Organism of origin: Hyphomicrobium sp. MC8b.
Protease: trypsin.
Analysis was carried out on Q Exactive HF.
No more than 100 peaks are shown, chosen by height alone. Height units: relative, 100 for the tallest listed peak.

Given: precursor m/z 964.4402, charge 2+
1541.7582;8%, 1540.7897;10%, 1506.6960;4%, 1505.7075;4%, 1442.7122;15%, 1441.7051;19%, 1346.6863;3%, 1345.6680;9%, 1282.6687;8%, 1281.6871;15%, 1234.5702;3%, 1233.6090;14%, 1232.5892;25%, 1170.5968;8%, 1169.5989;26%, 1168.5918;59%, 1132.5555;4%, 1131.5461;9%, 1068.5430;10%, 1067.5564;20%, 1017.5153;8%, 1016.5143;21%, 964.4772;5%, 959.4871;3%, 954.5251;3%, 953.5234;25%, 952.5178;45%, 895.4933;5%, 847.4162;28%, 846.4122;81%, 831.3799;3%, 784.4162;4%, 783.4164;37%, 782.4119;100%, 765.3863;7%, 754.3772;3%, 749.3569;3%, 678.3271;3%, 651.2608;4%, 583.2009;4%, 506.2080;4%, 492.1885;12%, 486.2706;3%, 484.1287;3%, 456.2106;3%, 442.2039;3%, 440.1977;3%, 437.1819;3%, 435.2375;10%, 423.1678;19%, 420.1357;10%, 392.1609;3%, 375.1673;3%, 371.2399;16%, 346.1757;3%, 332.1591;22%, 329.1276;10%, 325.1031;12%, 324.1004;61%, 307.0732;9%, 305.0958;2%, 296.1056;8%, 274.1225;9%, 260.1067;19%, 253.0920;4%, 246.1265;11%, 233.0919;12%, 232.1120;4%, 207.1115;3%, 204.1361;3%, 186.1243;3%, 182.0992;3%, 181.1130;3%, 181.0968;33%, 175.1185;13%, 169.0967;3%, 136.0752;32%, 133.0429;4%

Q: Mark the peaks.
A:
175.12 y1 +R
435.24 y3 +M[+15.9949]I
678.33 y5 +QD
749.36 y6 +A
846.41 y7 +P
959.49 y8 +I
1016.51 y9 +G
1131.55 y10 +D
1232.59 y11 +T
1345.67 y12 +I
1505.71 y13 +C[+57.0215]
324.10 b2 +YC[+57.0215]
423.17 b3 +V
583.20 b4 +C[+57.0215]
371.24 y3-CH4SO
782.41 y7-CH4SO
895.49 y8-CH4SO
952.52 y9-CH4SO
1168.59 y11-CH4SO
1441.71 y13-CH4SO
296.11 a2
375.17 internal C[+57.0215]IT
420.14 internal C[+57.0215]VC[+57.0215]
133.04 immonium C(cam)
136.08 immonium Y
325.10 b2+i
783.42 y7-CH4SO+i
784.42 y7-CH4SO+2i
847.42 y7+i
953.52 y9-CH4SO+i
954.53 y9-CH4SO+2i
1017.52 y9+i
1132.56 y10+i
1169.60 y11-CH4SO+i
1170.60 y11-CH4SO+2i
1442.71 y13-CH4SO+i

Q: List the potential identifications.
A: YC[+57.0215]VC[+57.0215]ITDGIPAQDM[+15.9949]IR
Match confidence: confident, 99%

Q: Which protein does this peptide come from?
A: Succinate--CoA ligase [ADP-forming] subunit alpha (sucD, A0A1I7NRM8, Hyphomicrobium facile), residues 92 to 107; it is shared, with other genes numbering 1.